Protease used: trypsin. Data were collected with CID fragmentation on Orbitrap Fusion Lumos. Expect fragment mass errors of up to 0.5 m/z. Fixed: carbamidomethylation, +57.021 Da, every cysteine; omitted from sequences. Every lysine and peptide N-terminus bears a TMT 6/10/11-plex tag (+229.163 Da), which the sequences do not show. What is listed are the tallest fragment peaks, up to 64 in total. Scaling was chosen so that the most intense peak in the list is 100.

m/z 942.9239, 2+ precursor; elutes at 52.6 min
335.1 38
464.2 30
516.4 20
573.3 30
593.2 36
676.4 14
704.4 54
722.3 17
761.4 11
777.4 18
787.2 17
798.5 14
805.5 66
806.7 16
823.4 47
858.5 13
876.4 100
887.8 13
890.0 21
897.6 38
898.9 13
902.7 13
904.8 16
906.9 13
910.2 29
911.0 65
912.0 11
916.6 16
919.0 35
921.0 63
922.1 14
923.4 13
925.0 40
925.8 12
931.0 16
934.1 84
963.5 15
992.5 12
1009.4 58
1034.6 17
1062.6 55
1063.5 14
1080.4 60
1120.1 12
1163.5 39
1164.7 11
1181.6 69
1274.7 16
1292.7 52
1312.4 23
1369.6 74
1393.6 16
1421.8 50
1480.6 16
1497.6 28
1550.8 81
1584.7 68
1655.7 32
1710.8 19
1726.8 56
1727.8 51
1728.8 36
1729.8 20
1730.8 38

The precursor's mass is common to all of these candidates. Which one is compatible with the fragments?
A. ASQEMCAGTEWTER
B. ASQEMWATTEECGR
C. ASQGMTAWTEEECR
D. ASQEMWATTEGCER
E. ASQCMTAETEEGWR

Answer: C
Number of matched b and y ions: 6 for A, 6 for B, 23 for C, 8 for D and 8 for E.

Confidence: confident
Peak assignments: {"b7": 876.4, "p-H2O 2+": 934.1, "b12": 1550.8, "y11": 1369.6, "y9": 1181.6, "y13": 1584.7, "b6": 805.5, "y8": 1080.4, "y7": 1009.4, "b8": 1062.6, "b5": 704.4, "b10": 1292.7, "b11": 1421.8, "y6": 823.4, "b9": 1163.5, "y2": 335.1, "y4": 593.2, "b4": 573.3, "y3": 464.2, "y12": 1497.6, "b3": 516.4, "b13": 1710.8, "a6": 777.4, "y5": 722.3, "b10-H2O": 1274.7, "b6 isotope": 806.7, "y12-NH3": 1480.6, "b8 isotope": 1063.5, "a5": 676.4, "b7-H2O": 858.5, "b9 isotope": 1164.7}